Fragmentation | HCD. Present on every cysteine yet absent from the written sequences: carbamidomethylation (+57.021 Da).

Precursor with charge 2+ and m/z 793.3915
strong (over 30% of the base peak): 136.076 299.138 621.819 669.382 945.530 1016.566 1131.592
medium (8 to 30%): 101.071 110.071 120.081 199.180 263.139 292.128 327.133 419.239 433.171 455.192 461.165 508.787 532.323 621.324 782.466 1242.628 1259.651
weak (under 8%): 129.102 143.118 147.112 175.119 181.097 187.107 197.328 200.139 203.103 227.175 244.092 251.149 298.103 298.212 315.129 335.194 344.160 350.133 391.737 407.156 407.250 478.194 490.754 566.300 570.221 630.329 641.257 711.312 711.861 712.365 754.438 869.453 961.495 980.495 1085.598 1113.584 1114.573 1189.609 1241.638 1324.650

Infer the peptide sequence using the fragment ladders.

Precursor at m/z 793.3915 and 2+, hence neutral mass 1584.768 Da.

Take water plus a proton (19.018) as the start and read the y series from the C-terminus:
y2 263.139: +244.121 = a gap that could be F + P, or L/I + M
y3 419.239: +156.100 = R
y4 532.323: +113.084 = L/I
y5 669.382: +137.059 = H
y6 782.466: +113.084 = L/I
y7 945.530: +163.064 = Y
y8 1016.566: +71.036 = A
y9 1131.592: +115.026 = maybe D
y10 1259.651: +128.059 = Q
Gap from the last y ion to MH+: 326.12 = maybe Y + Y

b ladder, starting at 1.007 for a proton, read from the N-terminus:
b2 327.133: +326.126 = maybe Y + Y
b3 455.192: +128.059 = Q
b4 570.221: +115.029 = maybe D
b5 641.257: +71.036 = A

Putting the steps together: [326.126]Q[115.029]AYLHLR[244.121]. This is not a full sequence. Read L as L or I.

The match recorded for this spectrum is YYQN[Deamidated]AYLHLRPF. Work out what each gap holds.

326.126 Da is YY, whose residues add up to 326.127.
115.029 Da is N[Deamidated], whose residues add up to 115.027.
244.121 Da is PF, whose residues add up to 244.121.
Peptide mass: 1584.773 Da (calculated).

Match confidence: confident
Peak assignments: imm. Q at 101.07, imm. H at 110.07, imm. F at 120.08, imm. Y at 136.08, internal QN[Deamidated] at 244.09, internal LH at 251.15, y2 at 263.14, internal YQ at 292.13, a2 at 299.14, internal QN[Deamidated]A at 315.13, b2 at 327.13, internal N[Deamidated]AY at 350.13, y6^2 at 391.74, internal YQN[Deamidated] at 407.16, internal HLR at 407.25, y3 at 419.24, b3 at 455.19, internal YQN[Deamidated]A at 478.19, y8^2 at 508.79, y4 at 532.32, y9^2 at 566.30, b4 at 570.22, y10-NH3^2 at 621.82, y10^2 at 630.33, b5 at 641.26, y5 at 669.38, y11^2 at 711.86, y11^2 isotope at 712.37, y6 at 782.47, y7 at 945.53, y8 at 1016.57, y9-NH3 at 1114.57, y9 at 1131.59, y10-NH3 at 1242.63, y10 at 1259.65